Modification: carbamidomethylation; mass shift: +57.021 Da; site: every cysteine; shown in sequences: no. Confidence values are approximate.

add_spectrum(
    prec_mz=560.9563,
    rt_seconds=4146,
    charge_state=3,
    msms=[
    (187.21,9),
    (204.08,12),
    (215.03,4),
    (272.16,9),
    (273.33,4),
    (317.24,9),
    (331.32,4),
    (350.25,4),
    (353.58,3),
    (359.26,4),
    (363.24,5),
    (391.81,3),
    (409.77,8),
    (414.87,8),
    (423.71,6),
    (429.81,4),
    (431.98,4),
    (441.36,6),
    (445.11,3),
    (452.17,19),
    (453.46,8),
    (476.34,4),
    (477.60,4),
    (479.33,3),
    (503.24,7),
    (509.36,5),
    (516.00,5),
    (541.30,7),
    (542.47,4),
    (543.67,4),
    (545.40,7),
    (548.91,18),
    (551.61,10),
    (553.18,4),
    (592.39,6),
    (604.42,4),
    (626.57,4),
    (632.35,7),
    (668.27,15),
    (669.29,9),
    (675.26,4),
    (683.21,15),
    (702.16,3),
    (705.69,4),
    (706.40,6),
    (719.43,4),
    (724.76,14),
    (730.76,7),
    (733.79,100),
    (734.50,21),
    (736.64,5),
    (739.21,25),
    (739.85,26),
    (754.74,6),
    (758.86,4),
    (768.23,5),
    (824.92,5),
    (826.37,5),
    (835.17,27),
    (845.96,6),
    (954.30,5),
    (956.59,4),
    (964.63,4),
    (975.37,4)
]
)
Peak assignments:
* 204.08 = y2 +GK
* 317.24 = y3 +L
* 706.40 = y6 +FEL
* 835.17 = y7 +E
* 733.79 = y12^2
* 215.03 = b2 +DV
* 423.71 = b7^2
* 975.37 = b8 +E
* 739.85 = b12^2
* 541.30 = y5-H2O
* 724.76 = y12-H2O^2
* 414.87 = b7-H2O^2
* 187.21 = a2 or y2-NH3
* 683.21 = y11^2 or b11^2
Likeliest peptide: DVTKCLEEFELLGK, 99%
Modifications: only the fixed ones
Elemental formula: C74H121N17O25S
Theoretical neutral mass: 1679.8440 Da
Matched intensity: 43%
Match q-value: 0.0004
Precursor neutral mass: 1679.847 Da

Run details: The specimen is from Homo sapiens. Digestion of the proteins employed trypsin. Instrument of acquisition: LTQ Orbitrap Velos. The fragment scans are low resolution (about ±0.5 m/z).